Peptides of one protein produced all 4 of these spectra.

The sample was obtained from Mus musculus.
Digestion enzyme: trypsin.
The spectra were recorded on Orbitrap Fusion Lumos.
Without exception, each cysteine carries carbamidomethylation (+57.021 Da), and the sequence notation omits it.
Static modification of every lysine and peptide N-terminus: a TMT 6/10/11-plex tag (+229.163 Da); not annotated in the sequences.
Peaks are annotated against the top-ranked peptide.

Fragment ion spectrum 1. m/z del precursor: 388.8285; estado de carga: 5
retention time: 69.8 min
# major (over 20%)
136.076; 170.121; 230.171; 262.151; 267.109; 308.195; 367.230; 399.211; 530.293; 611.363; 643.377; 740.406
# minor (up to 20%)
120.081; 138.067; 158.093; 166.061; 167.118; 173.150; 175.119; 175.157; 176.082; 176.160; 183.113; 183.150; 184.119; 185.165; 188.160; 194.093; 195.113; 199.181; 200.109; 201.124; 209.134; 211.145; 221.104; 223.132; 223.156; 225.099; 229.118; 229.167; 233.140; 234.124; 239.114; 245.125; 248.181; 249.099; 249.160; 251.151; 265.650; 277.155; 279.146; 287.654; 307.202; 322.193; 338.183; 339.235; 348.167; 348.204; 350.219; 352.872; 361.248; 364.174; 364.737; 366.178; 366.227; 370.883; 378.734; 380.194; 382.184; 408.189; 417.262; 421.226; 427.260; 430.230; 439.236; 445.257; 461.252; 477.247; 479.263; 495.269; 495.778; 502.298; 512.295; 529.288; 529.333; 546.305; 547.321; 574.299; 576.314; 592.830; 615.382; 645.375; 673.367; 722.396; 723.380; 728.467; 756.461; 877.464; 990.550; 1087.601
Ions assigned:
175.119,y(1)
262.151,y(2)
399.211,y(3)
200.109,y(3) 2+
512.295,y(4)
611.363,y(5)
740.406,y(6)
877.464,y(7)
439.236,y(7) 2+
990.550,y(8)
495.778,y(8) 2+
1087.601,y(9)
592.830,y(10) 2+
367.230,b(1)
184.119,b(1) 2+
530.293,b(2)
265.650,b(2) 2+
643.377,b(3)
322.193,b(3) 2+
756.461,b(4)
378.734,b(4) 2+
427.260,b(5) 2+
158.093,y(1)-NH3
245.125,y(2)-NH3
382.184,y(3)-NH3
495.269,y(4)-NH3
722.396,y(6)-H2O
723.380,y(6)-NH3
430.230,y(7)-H2O 2+
339.235,a(1)
502.298,a(2)
615.382,a(3)
728.467,a(4)
167.118,internal-PP-CO
183.150,internal-LP-CO
195.113,internal-PP
201.124,internal-EV-CO
211.145,internal-LP
223.156,internal-IH-CO
225.099,internal-HS
229.118,internal-EV
239.114,internal-HE-CO
249.099,internal-HE-H2O
249.160,internal-YL-CO
251.151,internal-IH
267.109,internal-HE
277.155,internal-YL
308.195,internal-LPP
338.183,internal-IHS
348.167,internal-HEV-H2O
348.204,internal-PIH
350.219,internal-VIH
366.178,internal-HEV
380.194,internal-IHE
445.257,internal-PPIH
477.247,internal-PIHE
479.263,internal-IHEV
574.299,internal-PPIHE
576.314,internal-PIHEV
673.367,internal-PPIHEV
136.076,immonium Y
230.171,whole tag
Suggested sequence: HYLLPPIHEVIHSR (prob. 99%)

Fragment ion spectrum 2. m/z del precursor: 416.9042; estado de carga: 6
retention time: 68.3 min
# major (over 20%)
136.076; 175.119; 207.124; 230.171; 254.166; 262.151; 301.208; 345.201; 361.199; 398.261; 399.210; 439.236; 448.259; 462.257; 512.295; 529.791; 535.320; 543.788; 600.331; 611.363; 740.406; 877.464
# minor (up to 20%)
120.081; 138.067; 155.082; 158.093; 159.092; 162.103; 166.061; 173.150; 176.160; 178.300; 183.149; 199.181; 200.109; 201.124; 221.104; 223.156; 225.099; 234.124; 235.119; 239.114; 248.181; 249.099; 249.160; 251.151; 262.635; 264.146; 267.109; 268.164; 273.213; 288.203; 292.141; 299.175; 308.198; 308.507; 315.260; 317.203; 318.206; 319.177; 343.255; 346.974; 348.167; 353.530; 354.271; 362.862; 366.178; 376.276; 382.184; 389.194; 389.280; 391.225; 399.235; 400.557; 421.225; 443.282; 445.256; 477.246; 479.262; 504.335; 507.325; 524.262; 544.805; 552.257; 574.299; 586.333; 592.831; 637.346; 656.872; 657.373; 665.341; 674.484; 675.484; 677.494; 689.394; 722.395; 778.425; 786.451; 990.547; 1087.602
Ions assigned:
175.119,y(1)
262.151,y(2)
399.210,y(3)
200.109,y(3) 2+
512.295,y(4)
611.363,y(5)
740.406,y(6)
877.464,y(7)
439.236,y(7) 2+
990.547,y(8)
1087.602,y(9)
592.831,y(10) 2+
301.208,b(1)
398.261,b(2)
535.320,b(3)
268.164,b(3) 2+
689.394,b(5)
345.201,b(5) 2+
786.451,b(6)
462.257,b(7) 2+
308.507,b(7) 3+
543.788,b(8) 2+
362.862,b(8) 3+
600.331,b(9) 2+
400.557,b(9) 3+
656.872,b(10) 2+
586.333,b(14) 3+
158.093,y(1)-NH3
382.184,y(3)-NH3
722.395,y(6)-H2O
273.213,a(1)
507.325,a(3)
155.082,internal-PG
207.124,internal-PH-CO
223.156,internal-IH-CO
225.099,internal-HS
235.119,internal-PH
239.114,internal-HE-CO
249.099,internal-HE-H2O
251.151,internal-IH
267.109,internal-HE
292.141,internal-HPG
308.198,internal-LPP
348.167,internal-HEV-H2O
366.178,internal-HEV
389.194,internal-PHPG
445.256,internal-PPIH
477.246,internal-PIHE
479.262,internal-IHEV
552.257,internal-PGPHY
574.299,internal-PPIHE
665.341,internal-PGPHYL
136.076,immonium Y
230.171,whole tag
657.373,b(10) 2+ isotope
Suggested sequence: APHPGPHYLLPPIHEVIHSR (prob. 99%)

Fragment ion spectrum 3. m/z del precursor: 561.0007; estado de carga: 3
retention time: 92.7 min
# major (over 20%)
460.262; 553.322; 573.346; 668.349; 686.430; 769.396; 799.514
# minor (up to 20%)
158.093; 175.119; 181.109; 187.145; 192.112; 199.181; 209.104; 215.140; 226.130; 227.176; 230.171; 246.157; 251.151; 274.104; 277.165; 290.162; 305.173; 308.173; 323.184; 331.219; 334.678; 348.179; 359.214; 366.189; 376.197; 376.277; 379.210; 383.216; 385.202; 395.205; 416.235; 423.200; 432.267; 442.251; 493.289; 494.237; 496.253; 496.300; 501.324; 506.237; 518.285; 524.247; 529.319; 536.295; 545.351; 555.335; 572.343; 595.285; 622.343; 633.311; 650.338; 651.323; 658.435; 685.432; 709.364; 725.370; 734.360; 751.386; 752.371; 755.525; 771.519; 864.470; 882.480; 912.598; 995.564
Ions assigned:
175.119,y(1)
246.157,y(2)
383.216,y(3)
192.112,y(3) 2+
496.300,y(4)
553.322,y(5)
277.165,y(5) 2+
668.349,y(6)
334.678,y(6) 2+
769.396,y(7)
385.202,y(7) 2+
882.480,y(8)
995.564,y(9)
359.214,b(1)
460.262,b(2)
573.346,b(3)
686.430,b(4)
799.514,b(5)
912.598,b(6)
158.093,y(1)-NH3
366.189,y(3)-NH3
536.295,y(5)-NH3
651.323,y(6)-NH3
751.386,y(7)-H2O
752.371,y(7)-NH3
376.197,y(7)-H2O 2+
864.470,y(8)-H2O
442.251,b(2)-H2O
331.219,a(1)
432.267,a(2)
545.351,a(3)
658.435,a(4)
771.519,a(5)
181.109,internal-HA-CO
187.145,internal-TL-CO
199.181,internal-LI-CO
209.104,internal-HA
215.140,internal-TL
227.176,internal-LI
251.151,internal-LH
274.104,internal-TN[+0.9840]G
308.173,internal-GLH
379.210,internal-GLHA
423.200,internal-N[+0.9840]GLH
230.171,whole tag
Suggested sequence: ETLILITN[+0.9840]GLHAR (prob. 99%)

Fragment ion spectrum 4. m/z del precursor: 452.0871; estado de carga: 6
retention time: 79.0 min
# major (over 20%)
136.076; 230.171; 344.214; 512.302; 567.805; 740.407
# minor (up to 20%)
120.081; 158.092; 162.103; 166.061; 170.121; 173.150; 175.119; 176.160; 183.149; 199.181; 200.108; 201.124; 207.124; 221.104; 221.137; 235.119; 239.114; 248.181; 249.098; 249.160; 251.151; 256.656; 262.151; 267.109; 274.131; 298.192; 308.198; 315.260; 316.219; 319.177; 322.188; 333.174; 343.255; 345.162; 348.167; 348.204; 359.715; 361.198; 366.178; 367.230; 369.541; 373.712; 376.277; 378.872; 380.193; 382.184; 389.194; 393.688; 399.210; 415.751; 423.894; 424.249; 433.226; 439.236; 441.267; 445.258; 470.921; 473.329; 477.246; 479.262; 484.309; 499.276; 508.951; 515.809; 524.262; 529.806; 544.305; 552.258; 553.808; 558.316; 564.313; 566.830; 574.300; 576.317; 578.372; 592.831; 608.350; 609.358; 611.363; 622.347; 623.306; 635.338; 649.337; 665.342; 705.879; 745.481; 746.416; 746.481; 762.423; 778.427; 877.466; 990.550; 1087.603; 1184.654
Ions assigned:
175.119,y(1)
262.151,y(2)
399.210,y(3)
200.108,y(3) 2+
611.363,y(5)
740.407,y(6)
877.466,y(7)
439.236,y(7) 2+
990.550,y(8)
1087.603,y(9)
544.305,y(9) 2+
1184.654,y(10)
592.831,y(10) 2+
622.347,y(16) 3+
344.214,b(1)
441.267,b(2)
512.302,b(3)
609.358,b(4)
746.416,b(5)
373.712,b(5) 2+
499.276,b(8) 2+
567.805,b(9) 2+
378.872,b(9) 3+
649.337,b(10) 2+
433.226,b(10) 3+
705.879,b(11) 2+
470.921,b(11) 3+
762.423,b(12) 2+
158.092,y(1)-NH3
382.184,y(3)-NH3
316.219,a(1)
484.309,a(3)
207.124,internal-PH-CO
235.119,internal-PH
239.114,internal-HE-CO
249.098,internal-HE-H2O
251.151,internal-IH
267.109,internal-HE
308.198,internal-LPP
348.167,internal-HEV-H2O
348.204,internal-PIH
366.178,internal-HEV
380.193,internal-IHE
389.194,internal-PHPG
445.258,internal-PPIH
477.246,internal-PIHE
479.262,internal-IHEV
552.258,internal-PGPHY
574.300,internal-PPIHE
576.317,internal-PIHEV
623.306,internal-PHPGPH
665.342,internal-PGPHYL
136.076,immonium Y
230.171,whole tag
Suggested sequence: NPAPHPGPHYLLPPIHEVIHSR (prob. 99%)

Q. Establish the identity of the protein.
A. Hyaluronan and proteoglycan link protein 2 (Hapln2, Q9ESM3).

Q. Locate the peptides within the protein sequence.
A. NPAPHPGPHYLLPPIHEVIHSR (28-49), APHPGPHYLLPPIHEVIHSR (30-49), HYLLPPIHEVIHSR (36-49), ETLILITNGLHAR (81-93).

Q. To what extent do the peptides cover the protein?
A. 35 of 341 amino acid residues (10%).